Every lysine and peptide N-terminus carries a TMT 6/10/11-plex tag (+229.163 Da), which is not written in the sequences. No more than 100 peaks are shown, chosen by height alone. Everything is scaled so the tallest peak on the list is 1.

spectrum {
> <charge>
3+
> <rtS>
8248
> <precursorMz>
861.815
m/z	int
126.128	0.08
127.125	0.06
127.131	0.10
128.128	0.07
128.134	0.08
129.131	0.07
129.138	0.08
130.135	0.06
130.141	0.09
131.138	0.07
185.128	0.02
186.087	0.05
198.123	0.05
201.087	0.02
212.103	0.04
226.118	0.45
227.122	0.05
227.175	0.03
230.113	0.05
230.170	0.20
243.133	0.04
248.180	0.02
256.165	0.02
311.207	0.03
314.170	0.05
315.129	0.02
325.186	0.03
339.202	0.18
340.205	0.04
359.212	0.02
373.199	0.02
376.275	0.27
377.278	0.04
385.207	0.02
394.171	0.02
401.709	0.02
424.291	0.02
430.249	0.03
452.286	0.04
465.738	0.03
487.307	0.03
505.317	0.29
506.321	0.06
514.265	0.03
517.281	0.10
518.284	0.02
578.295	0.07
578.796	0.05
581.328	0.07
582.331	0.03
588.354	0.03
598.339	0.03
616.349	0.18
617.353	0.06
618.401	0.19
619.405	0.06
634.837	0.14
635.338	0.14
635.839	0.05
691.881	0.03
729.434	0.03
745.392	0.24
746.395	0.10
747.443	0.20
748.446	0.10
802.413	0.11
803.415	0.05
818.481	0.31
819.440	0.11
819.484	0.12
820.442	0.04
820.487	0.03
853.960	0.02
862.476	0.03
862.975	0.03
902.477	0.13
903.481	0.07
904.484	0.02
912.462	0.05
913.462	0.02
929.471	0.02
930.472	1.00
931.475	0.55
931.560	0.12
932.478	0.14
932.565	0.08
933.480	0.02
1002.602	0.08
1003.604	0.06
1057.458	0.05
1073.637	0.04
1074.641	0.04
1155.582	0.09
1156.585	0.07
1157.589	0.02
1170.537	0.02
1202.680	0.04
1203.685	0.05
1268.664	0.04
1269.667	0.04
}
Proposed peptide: EASVEGQPQLLEAAIAEIEK (99%)
Modifications: only the fixed ones
Matched intensity: 87%
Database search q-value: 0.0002
Species: Drosophila melanogaster
Neutral mass: 2582.423 Da
Residues whose order the peaks leave open: P8-Q9
Identified fragments: 930.472 b7 | 931.475 b7 M+1 | 226.118 int(QP) | 818.481 y5 | 505.317 y2 | 376.275 y1 | 745.392 b5 | 230.170 tag ion | 747.443 y4 | 618.401 y3 | 339.202 int(PQL) | 616.349 b4 | 932.478 b7 M+2 | 902.477 a7 | 819.484 y5 M+1 | 931.560 y6 | 802.413 b6 | 127.131 tag reporter | 748.446 y4 M+1 | 746.395 b5 M+1 | 517.281 b3 | 130.141 tag reporter | 1155.582 b9 | 932.565 y6 M+1 | 128.134 tag reporter | 129.138 tag reporter | 1002.602 y7 | 126.128 tag reporter | 131.138 tag reporter | 1156.585 b9 M+1 | 903.481 a7 M+1 | 129.131 tag reporter | 581.328 int(PQLLE) | 128.128 tag reporter | 130.135 tag reporter | 127.125 tag reporter | 619.405 y3 M+1 | 506.321 y2 M+1 | 617.353 b4 M+1 | 1003.604 y7 M+1 | 912.462 b7-H2O | 314.170 int(LEA) | 1203.685 y9 M+1 | 803.415 b6 M+1 | 186.087 int(GQ) | 227.122 int(QP) M+1 | 198.123 int(QP-CO) | 1074.641 y8 M+1 | 452.286 int(PQLL) | 1073.637 y8 | 340.205 int(PQL) M+1 | 243.133 int(LE) | 1202.680 y9 | 377.278 y1 M+1 | 1268.664 b10 | 1269.667 b10 M+1 | 227.175 int(LL) | 430.249 b2 | 582.331 int(PQLLE) M+1 | 729.434 y4-H2O | 820.487 y5 M+2 | 588.354 a4 | 598.339 b4-H2O | 487.307 y2-H2O | 913.462 b7-H2O M+1 | 1157.589 b9 M+2 | 201.087 int(EA) | 359.212 b1 | 315.129 int(EGQ) | 185.128 int(AI) | 385.207 int(LEAA) | 933.480 b7 M+3 | 518.284 b3 M+1 | 904.484 a7 M+2 | 256.165 int(AAI)

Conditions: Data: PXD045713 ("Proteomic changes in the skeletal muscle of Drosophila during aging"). The sample was prepared from Drosophila melanogaster. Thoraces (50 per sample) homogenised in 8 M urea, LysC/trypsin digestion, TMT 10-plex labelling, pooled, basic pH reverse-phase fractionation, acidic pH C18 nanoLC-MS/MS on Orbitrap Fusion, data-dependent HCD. Cleaved with trypsin. Fragmentation: HCD; instrument: Orbitrap Fusion.